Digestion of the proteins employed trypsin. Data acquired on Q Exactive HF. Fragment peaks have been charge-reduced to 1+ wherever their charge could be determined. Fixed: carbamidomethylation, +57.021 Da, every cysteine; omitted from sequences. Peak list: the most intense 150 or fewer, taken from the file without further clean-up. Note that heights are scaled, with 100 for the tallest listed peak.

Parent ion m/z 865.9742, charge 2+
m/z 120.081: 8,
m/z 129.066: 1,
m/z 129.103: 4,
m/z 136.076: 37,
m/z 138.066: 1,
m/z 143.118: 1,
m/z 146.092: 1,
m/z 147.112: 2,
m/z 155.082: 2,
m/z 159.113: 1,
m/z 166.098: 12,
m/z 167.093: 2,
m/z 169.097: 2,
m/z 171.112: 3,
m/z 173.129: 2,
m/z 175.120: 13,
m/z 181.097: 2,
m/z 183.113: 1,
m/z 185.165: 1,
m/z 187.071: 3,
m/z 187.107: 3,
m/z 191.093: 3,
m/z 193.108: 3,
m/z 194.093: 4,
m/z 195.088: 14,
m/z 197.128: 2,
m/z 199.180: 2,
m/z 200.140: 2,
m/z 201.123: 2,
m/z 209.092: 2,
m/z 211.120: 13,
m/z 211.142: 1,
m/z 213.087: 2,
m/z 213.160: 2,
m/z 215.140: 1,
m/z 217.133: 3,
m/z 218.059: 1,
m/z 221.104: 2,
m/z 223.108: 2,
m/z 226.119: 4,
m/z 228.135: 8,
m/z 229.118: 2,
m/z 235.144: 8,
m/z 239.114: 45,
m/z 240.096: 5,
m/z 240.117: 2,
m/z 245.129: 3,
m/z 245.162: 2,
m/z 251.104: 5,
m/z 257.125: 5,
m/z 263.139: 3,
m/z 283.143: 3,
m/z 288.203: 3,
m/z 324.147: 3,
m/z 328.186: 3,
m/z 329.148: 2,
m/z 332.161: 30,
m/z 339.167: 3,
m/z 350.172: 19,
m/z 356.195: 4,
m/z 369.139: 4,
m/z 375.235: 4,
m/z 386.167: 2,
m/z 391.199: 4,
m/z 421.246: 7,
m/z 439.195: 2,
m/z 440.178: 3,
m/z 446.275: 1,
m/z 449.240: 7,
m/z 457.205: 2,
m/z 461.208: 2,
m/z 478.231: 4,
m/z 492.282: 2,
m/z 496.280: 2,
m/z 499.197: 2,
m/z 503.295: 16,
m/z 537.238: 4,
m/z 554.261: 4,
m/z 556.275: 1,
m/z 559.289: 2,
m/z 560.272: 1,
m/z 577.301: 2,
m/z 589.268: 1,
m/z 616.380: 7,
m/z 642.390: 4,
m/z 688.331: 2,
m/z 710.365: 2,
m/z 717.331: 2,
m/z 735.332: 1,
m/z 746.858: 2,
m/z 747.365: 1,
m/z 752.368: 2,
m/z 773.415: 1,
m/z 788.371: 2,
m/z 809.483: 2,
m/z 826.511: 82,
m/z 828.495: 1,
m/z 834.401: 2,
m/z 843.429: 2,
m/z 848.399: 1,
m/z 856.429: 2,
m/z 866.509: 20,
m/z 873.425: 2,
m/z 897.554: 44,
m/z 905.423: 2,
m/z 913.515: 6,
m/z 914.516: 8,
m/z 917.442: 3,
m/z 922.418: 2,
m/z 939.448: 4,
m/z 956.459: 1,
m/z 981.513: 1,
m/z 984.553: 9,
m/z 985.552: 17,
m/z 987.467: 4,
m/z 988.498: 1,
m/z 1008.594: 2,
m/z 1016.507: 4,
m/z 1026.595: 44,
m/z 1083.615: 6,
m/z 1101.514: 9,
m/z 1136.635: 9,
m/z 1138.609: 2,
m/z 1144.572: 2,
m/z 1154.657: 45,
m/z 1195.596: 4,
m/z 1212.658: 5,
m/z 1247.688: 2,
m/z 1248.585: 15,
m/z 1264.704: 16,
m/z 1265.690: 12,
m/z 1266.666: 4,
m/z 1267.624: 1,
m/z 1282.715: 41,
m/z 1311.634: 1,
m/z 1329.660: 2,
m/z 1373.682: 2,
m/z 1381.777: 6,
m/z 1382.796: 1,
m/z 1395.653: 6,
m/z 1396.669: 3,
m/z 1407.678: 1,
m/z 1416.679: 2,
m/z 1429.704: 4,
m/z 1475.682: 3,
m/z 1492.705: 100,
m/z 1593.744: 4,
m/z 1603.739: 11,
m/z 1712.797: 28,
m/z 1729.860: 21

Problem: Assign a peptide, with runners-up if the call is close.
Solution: VSYVQQEAPLLGATVR (secure)

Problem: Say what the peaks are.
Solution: 129.07: internal GA | 136.08: Y immonium | 143.12: internal LG-CO | 159.11: a2 | 169.10: b2-H2O | 171.11: internal LG | 173.13: internal TV-CO | 175.12: y1 | 183.11: internal TV-H2O | 187.11: b2 | 200.14: internal VQ-CO | 201.12: internal TV | 223.11: internal SY-CO | 228.14: internal VQ | 235.14: internal YV-CO | 251.10: internal SY | 257.13: internal QQ | 263.14: internal YV | 329.15: internal QEA | 332.16: b3-H2O | 350.17: b3 | 356.20: internal VQQ | 375.24: y3 | 386.17: internal QQE | 391.20: internal YVQ | 421.25: a4 | 446.28: y4 | 449.24: b4 | 457.21: internal QQEA | 478.23: internal SYVQ | 503.30: y5 | 559.29: b5-H2O | 560.27: b5-NH3 | 577.30: b5 | 616.38: y6 | 688.33: b6-NH3 | 809.48: y8-NH3 | 826.51: y8 | 834.40: b7 | 897.55: y9 | 1008.59: y10-H2O | 1026.60: y10 | 1136.64: y11-H2O | 1154.66: y11 | 1264.70: y12-H2O | 1265.69: y12-NH3 | 1282.72: y12 | 1381.78: y13

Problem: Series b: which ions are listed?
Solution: b2, b3, b4, b5 and b7.

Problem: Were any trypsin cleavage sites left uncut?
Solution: Zero.